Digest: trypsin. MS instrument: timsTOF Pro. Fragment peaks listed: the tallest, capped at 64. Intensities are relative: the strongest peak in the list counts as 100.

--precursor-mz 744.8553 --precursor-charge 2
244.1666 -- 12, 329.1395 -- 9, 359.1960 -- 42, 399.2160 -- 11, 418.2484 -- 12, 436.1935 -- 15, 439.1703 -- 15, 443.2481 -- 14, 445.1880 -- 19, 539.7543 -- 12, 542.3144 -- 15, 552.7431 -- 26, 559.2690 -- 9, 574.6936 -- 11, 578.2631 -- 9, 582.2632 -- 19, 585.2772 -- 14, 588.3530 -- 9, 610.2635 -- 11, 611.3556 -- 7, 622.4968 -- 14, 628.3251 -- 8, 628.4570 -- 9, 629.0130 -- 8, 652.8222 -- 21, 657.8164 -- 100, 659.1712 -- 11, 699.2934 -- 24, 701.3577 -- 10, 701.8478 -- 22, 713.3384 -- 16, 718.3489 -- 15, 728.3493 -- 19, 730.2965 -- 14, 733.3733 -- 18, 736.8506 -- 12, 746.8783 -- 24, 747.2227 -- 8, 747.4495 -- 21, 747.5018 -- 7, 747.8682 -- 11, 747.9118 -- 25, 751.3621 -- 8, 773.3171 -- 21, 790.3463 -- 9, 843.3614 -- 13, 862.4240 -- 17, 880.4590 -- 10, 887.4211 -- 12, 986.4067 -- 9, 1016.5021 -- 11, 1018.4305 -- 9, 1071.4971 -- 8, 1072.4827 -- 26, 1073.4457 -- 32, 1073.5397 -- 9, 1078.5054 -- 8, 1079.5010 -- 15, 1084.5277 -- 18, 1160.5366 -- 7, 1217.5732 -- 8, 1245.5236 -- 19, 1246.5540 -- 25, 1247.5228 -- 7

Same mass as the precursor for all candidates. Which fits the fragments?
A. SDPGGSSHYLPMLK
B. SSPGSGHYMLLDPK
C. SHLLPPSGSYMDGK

SSPGSGHYMLLDPK, labeled B. Looking at matched b and y ions, we get 1 for A, 8 for B and 1 for C.

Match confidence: very strong
Fragment assignments: 657.8164 (y12++) | 359.1960 (y3) | 773.3171 (b8) | 582.2632 (a7) | 862.4240 (y7-NH3) | 436.1935 (internal PGSGH) | 244.1666 (y2) | 610.2635 (b7) | 701.3577 (y13++) | 1073.5397 (y9) | 329.1395 (b4)